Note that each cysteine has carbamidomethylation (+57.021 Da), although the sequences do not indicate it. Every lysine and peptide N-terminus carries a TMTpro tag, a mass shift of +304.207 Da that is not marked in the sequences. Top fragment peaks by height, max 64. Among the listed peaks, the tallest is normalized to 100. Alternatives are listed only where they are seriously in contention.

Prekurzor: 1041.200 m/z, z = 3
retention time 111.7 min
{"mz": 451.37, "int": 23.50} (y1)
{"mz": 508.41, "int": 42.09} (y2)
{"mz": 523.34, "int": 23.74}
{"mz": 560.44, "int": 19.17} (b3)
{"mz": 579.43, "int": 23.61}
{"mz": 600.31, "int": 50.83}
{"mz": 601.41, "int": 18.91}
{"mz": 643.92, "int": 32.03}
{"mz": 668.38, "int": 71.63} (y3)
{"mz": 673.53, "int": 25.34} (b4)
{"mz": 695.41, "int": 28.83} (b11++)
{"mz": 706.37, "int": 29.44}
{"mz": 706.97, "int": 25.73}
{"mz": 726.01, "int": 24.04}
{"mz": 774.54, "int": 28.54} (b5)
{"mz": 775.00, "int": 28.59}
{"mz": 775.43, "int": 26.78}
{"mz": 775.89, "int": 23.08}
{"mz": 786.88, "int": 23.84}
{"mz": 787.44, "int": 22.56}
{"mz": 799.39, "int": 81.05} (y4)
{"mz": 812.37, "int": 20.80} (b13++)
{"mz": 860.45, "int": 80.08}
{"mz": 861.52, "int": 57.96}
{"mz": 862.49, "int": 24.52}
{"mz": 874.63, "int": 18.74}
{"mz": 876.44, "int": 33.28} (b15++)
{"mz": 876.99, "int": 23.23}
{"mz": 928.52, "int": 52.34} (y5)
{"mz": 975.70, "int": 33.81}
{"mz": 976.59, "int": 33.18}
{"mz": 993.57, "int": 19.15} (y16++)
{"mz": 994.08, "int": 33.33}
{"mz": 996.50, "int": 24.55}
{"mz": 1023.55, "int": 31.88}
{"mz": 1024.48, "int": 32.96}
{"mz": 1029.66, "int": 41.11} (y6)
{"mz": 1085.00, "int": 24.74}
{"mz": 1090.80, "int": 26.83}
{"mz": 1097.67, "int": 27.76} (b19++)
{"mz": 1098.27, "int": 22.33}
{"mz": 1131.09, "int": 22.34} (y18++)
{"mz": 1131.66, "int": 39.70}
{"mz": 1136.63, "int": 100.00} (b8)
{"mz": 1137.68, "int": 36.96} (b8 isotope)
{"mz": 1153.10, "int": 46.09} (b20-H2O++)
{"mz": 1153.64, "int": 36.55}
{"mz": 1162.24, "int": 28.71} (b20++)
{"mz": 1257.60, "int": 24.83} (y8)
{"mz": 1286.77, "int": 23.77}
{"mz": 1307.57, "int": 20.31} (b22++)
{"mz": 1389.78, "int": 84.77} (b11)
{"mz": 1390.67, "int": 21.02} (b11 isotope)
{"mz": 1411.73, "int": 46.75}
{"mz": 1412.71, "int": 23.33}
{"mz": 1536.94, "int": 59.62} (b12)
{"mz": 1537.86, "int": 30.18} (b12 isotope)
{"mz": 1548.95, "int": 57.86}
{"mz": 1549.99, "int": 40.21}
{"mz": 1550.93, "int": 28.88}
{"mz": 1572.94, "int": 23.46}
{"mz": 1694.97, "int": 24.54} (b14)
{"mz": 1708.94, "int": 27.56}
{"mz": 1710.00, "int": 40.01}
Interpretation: GVVLTSDCPGVFSAGLDLTEMCGK
Reliability: 99%
Elemental formula: C122[13C]14H223N29[15N]4O43S3 | Theoretical neutral mass: 3120.5791 Da | Share of listed intensity explained: 46% | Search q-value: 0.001 | Measured neutral mass: 3120.578 Da | Order not fixed by the main ion series: G1-V3, D7-C8, P9-V11, D17-L18

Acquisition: The sample was obtained from Macaca mulatta. Sample conditions: run type: fraction series; material: seminal fluid; mixed conditions: pre-THC, moderate THC, heavy THC and post-discontinuation samples plus pooled reference. The sample was digested using trypsin. The measurements were made on Orbitrap Fusion. Fragment tolerance: 0.5 m/z.